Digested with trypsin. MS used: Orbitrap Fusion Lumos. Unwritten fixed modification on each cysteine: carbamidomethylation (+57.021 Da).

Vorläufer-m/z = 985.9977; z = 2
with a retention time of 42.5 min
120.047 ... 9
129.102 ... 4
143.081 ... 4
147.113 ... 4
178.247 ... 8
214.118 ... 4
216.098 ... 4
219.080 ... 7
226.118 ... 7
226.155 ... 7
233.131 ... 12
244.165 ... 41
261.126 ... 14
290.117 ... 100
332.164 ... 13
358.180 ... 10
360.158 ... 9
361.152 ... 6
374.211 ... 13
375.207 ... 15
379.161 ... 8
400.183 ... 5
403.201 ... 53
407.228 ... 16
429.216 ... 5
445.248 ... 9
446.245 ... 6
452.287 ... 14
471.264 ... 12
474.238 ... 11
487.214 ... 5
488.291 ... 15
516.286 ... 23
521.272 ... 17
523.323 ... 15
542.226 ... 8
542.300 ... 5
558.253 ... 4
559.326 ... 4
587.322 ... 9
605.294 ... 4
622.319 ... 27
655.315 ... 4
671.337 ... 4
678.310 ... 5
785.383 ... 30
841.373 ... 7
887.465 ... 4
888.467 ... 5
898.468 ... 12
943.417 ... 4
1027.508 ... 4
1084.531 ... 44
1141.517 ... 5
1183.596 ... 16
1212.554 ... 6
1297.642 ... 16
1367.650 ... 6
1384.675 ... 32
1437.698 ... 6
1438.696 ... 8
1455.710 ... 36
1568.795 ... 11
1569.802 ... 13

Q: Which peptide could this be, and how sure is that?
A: AAM[+15.9949]LLASNVGEIYTNYPK (prob. 99%)

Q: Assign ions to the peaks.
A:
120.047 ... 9 none
129.102 ... 4 y1-18
143.081 ... 4 b2
147.113 ... 4 y1
178.247 ... 8 none
214.118 ... 4 internal NV
216.098 ... 4 internal TN
219.080 ... 7 internal AM[+15.9949]
226.118 ... 7 b3-64
226.155 ... 7 y2-18
233.131 ... 12 internal M[+15.9949]L-28
244.165 ... 41 y2
261.126 ... 14 internal M[+15.9949]L
290.117 ... 100 b3
332.164 ... 13 internal AM[+15.9949]L
358.180 ... 10 none
360.158 ... 9 none
361.152 ... 6 internal YTN-18
374.211 ... 13 internal M[+15.9949]LL
375.207 ... 15 a4
379.161 ... 8 internal YTN
400.183 ... 5 internal NVGE
403.201 ... 53 b4
407.228 ... 16 y3
429.216 ... 5 none
445.248 ... 9 internal AM[+15.9949]LL
446.245 ... 6 none
452.287 ... 14 b5-64
471.264 ... 12 none
474.238 ... 11 none
487.214 ... 5 none
488.291 ... 15 a5
516.286 ... 23 b5
521.272 ... 17 y4
523.323 ... 15 b6-64
542.226 ... 8 internal YTNY
542.300 ... 5 none
558.253 ... 4 none
559.326 ... 4 a6
587.322 ... 9 b6
605.294 ... 4 y5-17
622.319 ... 27 y5
655.315 ... 4 none
671.337 ... 4 none
678.310 ... 5 none
785.383 ... 30 y6
841.373 ... 7 none
887.465 ... 4 b9
888.467 ... 5 b9 13C
898.468 ... 12 y7
943.417 ... 4 none
1027.508 ... 4 y8
1084.531 ... 44 y9
1141.517 ... 5 none
1183.596 ... 16 y10
1212.554 ... 6 none
1297.642 ... 16 y11
1367.650 ... 6 y12-17
1384.675 ... 32 y12
1437.698 ... 6 y13-18
1438.696 ... 8 y13-17
1455.710 ... 36 y13
1568.795 ... 11 y14
1569.802 ... 13 y14 13C